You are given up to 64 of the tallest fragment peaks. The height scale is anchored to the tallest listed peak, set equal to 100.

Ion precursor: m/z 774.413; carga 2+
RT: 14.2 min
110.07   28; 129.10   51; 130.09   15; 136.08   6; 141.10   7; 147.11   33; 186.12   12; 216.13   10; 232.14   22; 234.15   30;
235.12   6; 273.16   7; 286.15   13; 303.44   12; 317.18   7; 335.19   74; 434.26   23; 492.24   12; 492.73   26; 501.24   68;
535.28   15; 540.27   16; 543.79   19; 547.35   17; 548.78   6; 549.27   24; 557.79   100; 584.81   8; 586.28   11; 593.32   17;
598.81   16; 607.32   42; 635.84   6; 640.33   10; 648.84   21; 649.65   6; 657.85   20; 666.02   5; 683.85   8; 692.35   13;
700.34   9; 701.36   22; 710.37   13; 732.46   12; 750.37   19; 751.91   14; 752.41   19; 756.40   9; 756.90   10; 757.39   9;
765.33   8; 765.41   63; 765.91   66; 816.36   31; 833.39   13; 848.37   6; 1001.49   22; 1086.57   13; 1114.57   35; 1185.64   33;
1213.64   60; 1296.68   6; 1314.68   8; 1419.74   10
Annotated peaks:
- 147.11: y1 +K
- 234.15: y2 +S
- 335.19: y3 +T
- 434.26: y4 +V
- 547.35: y5 +L
- 732.46: y6 +K(cam)
- 286.15: b2 +RE
- 586.28: b4 +YH
- 816.36: b6 +TE
- 1001.49: b7 +K(cam)
- 501.24: b7++
- 1114.57: b8 +L
- 557.79: b8++
- 1213.64: b9 +V
- 607.32: b9++
- 1314.68: b10 +T
- 657.85: b10++
- 701.36: b11++ +S
- 129.10: y1-H2O
- 130.09: y1-NH3
- 216.13: y2-H2O
- 317.18: y3-H2O
- 492.24: b7-H2O++
- 492.73: b7-NH3++
- 548.78: b8-H2O++
- 549.27: b8-NH3++
- 598.81: b9-NH3++
- 1296.68: b10-H2O
- 648.84: b10-H2O++
- 692.35: b11-H2O++
- 1086.57: a8
- 1185.64: a9
- 765.41: parent-H2O++
- 765.91: parent-NH3++
- 110.07: imm. H
- 136.08: imm. Y
Best match: REYHTEK(cam)LVTSK (0.90)
Calculated mass: 1546.8104 Da
Explained intensity: 77%
From protein: Fibrinogen alpha chain (FGA, P02671)
Position in protein: 426-437
Species: Homo sapiens
Observed mass: 1546.811 Da
Residues whose order the peaks leave open: R1-E2, Y3-H4, T5-E6

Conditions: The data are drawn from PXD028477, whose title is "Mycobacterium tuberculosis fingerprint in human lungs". The study's record names Homo sapiens and Mycobacterium tuberculosis H37Rv. EBC lyophilised; 35 µg protein in 5% SDS, TCEP/chloroacetamide, S-Trap trypsin digestion; nanoLC C18 50 cm, 60 min gradient, Q Exactive HF-X DDA top12 HCD; Mascot search against human and M. tuberculosis H37Rv. Sample conditions: material: exhaled breath condensate; extract: total protein, trypsin digest. The peptides result from digestion with trypsin. Data were collected on Q Exactive HF-X.